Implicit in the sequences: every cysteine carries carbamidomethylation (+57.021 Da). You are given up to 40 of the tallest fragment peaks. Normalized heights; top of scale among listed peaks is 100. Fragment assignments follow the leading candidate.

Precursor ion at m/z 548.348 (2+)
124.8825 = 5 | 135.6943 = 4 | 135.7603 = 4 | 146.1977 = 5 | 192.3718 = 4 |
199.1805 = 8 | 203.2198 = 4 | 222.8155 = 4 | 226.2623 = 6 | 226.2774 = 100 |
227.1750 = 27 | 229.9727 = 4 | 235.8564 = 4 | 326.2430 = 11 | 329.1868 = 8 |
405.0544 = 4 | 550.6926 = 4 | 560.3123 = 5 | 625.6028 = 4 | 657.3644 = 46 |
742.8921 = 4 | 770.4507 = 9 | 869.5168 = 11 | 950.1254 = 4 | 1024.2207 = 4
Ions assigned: 560.3123 = y6, 657.3644 = y7 +P, 329.1868 = y7 2+, 770.4507 = y8 +L, 869.5168 = y9 +V, 227.1750 = b2 +LL, 326.2430 = b3 +V, 199.1805 = a2
Proposed sequence: LLVLPALGSGR
Confidence in the match: 0.90
Modified residues: none; Formula: C50H90N14O13; Matched intensity: 42%; Bonds covered: 4 of 10; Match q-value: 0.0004; Protein match: Uncharacterized protein (CHLRE_03g166050v5, A8IFC8); Protein positions: 96-106; Measured neutral mass: 1094.681 Da

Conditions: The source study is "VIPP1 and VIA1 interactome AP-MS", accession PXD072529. Species listed for the study: Synechocystis sp. PCC 6803 and Chlamydomonas reinhardtii. The study identifies interaction partners of the chloroplast protein VIA1 and the thylakoid remodelling factor VIPP1, using FLAG and anti-VIPP1 co-immunoprecipitation with mass spectrometry in Chlamydomonas reinhardtii under standard and high light, in wild type and via1 backgrounds, with bead-only or untagged controls. A FLAG IP of a tagged VIA1 ortholog in Synechocystis sp. PCC 6803 tests conservation. Digitonin lysis, anti-VIPP1 (Protein A Dynabeads) or anti-FLAG M2 immunoprecipitation, SDS-PAGE, in-gel reduction, alkylation and trypsin digestion; nano-LC C18 with Orbitrap Exploris 480 FAIMS DDA or Orbitrap Astral DIA. The proteins had been digested by trypsin. The data were collected using HCD fragmentation.